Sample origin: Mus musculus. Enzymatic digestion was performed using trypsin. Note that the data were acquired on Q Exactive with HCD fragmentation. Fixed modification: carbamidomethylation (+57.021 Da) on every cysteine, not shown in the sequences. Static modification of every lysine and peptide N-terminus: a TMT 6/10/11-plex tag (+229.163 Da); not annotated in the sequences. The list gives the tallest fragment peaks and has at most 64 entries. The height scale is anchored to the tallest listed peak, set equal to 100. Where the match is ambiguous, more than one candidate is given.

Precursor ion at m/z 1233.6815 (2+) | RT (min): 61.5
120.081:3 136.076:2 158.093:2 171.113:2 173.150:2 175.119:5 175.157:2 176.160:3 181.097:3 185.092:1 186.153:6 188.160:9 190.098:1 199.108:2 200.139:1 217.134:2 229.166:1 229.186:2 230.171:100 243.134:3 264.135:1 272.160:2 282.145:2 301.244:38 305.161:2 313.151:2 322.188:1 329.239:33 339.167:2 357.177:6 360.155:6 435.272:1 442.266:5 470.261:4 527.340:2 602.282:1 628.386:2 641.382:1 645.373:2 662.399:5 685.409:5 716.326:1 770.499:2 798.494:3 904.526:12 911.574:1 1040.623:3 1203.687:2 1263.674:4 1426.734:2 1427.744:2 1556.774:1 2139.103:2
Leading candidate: VPTTGIIEYPFDLENIIFR (confident)
Modifications: only the fixed ones
Formula: C114[13C]4H181N24[15N]O32
Theoretical neutral mass: 2465.3409 Da
Error: +3.1 ppm
Matched intensity: 86%
Cleavages seen: 13 of 18
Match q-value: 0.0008
Precursor neutral mass: 2465.348 Da
Order taken from the database: P2-T3, P10-D12, L13-E14, N15-I16
Peaks accounted for: immonium F (120.08), immonium Y (136.08), y1-NH3+ (158.09), int GI (171.11), y1+ (175.12), int PT-H2O (181.10), int PT (199.11), cleaved tag (230.17), int IE (243.13), int TGI (272.16), a1+ (301.24), y2-NH3+ (305.16), y2+ (322.19), b1+ (329.24), int LEN-H2O (339.17), int LEN (357.18), int PFD (360.16), y3+ (435.27), int LENI (470.26), b3+ (527.34), int PFDLE (602.28), b4+ (628.39), y5-NH3+ (645.37), y5+ (662.40), b5+ (685.41), int PFDLEN (716.33), a6+ (770.50), b6+ (798.49), y7+ (904.53), b7+ (911.57), b8+ (1040.62), b9+ (1203.69), y10+ (1263.67), y11+ (1426.73), y11+ isotope (1427.74)